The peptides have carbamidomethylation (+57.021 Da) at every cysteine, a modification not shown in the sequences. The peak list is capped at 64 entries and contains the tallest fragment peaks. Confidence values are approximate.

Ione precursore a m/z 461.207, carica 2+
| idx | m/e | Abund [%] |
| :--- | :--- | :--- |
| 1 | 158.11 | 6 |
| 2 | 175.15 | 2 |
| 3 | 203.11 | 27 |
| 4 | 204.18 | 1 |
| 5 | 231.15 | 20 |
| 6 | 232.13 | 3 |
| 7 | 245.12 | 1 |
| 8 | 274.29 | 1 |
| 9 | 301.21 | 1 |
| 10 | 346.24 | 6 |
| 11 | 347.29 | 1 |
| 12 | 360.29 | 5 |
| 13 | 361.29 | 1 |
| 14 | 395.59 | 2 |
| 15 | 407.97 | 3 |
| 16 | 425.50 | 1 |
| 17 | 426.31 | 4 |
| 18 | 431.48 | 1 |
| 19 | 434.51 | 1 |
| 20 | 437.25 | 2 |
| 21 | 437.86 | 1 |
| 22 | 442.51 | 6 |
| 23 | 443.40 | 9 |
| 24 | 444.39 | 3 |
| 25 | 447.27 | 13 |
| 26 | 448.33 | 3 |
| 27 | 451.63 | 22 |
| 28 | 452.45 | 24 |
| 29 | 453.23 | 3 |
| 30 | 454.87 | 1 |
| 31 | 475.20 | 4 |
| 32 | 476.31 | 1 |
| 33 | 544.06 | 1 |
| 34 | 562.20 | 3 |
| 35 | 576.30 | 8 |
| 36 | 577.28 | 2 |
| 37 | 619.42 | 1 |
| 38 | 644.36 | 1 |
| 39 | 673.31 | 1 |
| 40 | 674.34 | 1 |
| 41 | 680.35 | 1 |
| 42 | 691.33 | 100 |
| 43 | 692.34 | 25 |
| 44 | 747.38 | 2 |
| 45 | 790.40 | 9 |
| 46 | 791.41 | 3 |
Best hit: MVDESGQR (99%)
PTMs: none; Molecular formula: C35H60N12O15S; Calculated monoisotopic mass: 920.4022 Da; Share of listed intensity explained: 75%; Protein match: Saccharopine dehydrogenase (NAD(+), L-glutamate-forming) (A0A8W8LL21); Location: 185-192; Neutral mass: 920.399 Da
Marked peaks: 158.11 is y1-NH3, 203.11 is a2, 231.15 is b2, 360.29 is y3, 361.29 is y3 iso1, 447.27 is y4, 448.33 is y4 iso1, 452.45 is precursor-H2O++, 475.20 is b4, 476.31 is b4 iso1, 562.20 is b5, 576.30 is y5, 577.28 is y5 iso1, 691.33 is y6, 692.34 is y6 iso1, 790.40 is y7, 791.41 is y7 iso1

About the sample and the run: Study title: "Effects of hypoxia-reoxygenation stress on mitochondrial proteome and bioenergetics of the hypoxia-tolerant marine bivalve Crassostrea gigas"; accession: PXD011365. Organism of origin: Magallana gigas. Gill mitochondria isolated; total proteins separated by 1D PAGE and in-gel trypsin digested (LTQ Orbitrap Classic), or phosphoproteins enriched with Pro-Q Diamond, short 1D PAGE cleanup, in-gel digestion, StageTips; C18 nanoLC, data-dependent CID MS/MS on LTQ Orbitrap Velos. Recorded for this sample: material: gill mitochondria; extract: phosphoprotein-enriched mitochondrial proteins. Proteins were proteolysed with trypsin. The fragment scans are low resolution (about ±0.5 m/z).